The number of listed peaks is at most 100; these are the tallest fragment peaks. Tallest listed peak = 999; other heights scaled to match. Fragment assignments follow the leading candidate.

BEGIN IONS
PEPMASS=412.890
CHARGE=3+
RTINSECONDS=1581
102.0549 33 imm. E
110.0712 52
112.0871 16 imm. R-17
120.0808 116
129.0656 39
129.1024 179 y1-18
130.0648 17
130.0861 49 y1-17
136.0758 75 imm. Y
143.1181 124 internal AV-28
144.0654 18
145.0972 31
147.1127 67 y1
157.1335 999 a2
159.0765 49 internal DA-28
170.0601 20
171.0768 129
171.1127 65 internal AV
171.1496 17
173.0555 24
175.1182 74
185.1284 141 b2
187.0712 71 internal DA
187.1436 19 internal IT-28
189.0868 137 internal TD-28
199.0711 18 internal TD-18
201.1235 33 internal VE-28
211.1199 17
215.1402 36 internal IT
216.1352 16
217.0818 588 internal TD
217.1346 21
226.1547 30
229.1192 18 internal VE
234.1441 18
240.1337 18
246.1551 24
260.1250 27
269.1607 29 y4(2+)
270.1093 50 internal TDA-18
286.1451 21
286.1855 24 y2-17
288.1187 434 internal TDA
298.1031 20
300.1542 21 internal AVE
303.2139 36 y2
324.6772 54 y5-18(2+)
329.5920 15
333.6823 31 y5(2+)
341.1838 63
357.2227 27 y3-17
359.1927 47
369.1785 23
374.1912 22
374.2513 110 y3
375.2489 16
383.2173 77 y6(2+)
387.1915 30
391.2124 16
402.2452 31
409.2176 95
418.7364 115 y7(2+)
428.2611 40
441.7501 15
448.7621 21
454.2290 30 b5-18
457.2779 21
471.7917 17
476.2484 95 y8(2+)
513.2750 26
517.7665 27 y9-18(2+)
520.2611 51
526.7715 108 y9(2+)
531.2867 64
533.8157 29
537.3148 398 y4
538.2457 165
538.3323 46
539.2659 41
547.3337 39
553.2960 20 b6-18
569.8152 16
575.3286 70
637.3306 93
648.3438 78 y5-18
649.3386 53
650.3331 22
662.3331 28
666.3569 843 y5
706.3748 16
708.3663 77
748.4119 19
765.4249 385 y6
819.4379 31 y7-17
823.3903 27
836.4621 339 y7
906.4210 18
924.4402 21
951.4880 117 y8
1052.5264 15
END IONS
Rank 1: AITDAVEYARK 0.99
Modifications: none
Chemical formula: C54H89N15O18
Intensity explained: 74%
Precursor neutral mass: 1235.648 Da
Stretches of unproven order: A1-I2

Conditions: Experimental condition: run type: standard. MS2 fragmentation method: HCD. Origin: chemical peptide synthesis.